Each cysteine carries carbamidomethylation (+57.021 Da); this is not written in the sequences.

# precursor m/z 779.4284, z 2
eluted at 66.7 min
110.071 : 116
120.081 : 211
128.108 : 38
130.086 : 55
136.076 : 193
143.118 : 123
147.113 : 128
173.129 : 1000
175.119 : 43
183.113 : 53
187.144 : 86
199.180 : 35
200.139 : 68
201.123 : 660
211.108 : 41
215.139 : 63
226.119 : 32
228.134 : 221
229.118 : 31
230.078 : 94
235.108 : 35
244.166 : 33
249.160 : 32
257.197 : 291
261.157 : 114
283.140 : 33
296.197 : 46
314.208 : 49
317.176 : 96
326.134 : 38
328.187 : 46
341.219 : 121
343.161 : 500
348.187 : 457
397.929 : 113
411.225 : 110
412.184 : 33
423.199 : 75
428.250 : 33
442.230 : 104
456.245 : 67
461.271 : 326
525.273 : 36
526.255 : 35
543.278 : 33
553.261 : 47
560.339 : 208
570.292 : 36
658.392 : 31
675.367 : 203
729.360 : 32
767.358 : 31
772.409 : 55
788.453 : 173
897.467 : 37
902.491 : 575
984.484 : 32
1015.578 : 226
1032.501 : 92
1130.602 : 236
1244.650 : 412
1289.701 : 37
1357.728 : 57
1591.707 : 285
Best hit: SILNDINLDVISNK
Match probability: 99%
Next best: -
Modifications: none; Molecular formula: C67H116N18O24; Share of listed intensity explained: 72%; Backbone bonds with an ion: 12 of 13; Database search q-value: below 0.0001; Organism: Schistosoma mansoni; Observed mass: 1556.842 Da; Stretches of unproven order: S1-I2
What each peak is: 147.113 y1+ | 261.157 y2+ | 348.187 y3+ | 461.271 y4+ | 560.339 y5+ | 675.367 y6+ | 788.453 y7+ | 902.491 y8+ | 1015.578 y9+ | 1130.602 y10+ | 1244.650 y11+ | 1357.728 y12+ | 201.123 b2+ | 314.208 b3+ | 428.250 b4+ | 543.278 b5+ | 130.086 y1-NH3+ | 183.113 b2-H2O+ | 296.197 b3-H2O+ | 411.225 b4-NH3+ | 526.255 b5-NH3+ | 173.129 a2+ | 200.139 int LN-CO | 228.134 int LN | 229.118 int DI | 230.078 int ND | 328.187 int LDV | 341.219 int ILN | 343.161 int LND | 442.230 int NLDV | 456.245 int ILND

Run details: The sample was prepared from Schistosoma mansoni. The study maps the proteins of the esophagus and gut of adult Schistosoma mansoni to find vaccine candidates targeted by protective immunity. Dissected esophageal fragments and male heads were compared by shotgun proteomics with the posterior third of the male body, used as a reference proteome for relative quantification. The sample: material: esophageal fragment; time: adult, 45 days after mouse infection. The sample was digested using trypsin.